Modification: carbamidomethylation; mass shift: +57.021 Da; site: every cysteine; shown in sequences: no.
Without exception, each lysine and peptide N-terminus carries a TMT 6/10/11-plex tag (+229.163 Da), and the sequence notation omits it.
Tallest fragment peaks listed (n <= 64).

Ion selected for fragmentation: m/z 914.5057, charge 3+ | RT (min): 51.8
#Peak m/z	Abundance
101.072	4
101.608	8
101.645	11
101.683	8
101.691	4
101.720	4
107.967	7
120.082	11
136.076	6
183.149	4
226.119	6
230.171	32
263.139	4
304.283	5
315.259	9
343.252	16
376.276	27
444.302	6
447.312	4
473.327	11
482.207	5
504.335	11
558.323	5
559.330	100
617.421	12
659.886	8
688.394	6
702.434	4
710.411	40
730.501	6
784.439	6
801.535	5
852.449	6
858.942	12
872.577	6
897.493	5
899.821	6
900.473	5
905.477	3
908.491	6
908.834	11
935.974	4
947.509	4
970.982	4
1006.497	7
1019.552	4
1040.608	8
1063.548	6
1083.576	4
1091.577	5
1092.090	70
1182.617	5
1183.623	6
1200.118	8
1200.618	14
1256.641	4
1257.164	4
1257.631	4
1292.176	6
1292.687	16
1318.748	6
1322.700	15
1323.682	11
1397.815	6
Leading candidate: unidentified
Neutral mass: 2740.495 Da

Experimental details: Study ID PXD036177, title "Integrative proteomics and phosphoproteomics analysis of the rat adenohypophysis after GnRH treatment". The sample was sourced from Rattus norvegicus. The sample: material: adenohypophysis; multiplexed conditions: negative control and GnRH (gonadorelin) treated. Peptides were produced with trypsin as the protease. Recorded with HCD fragmentation (instrument: Q Exactive HF).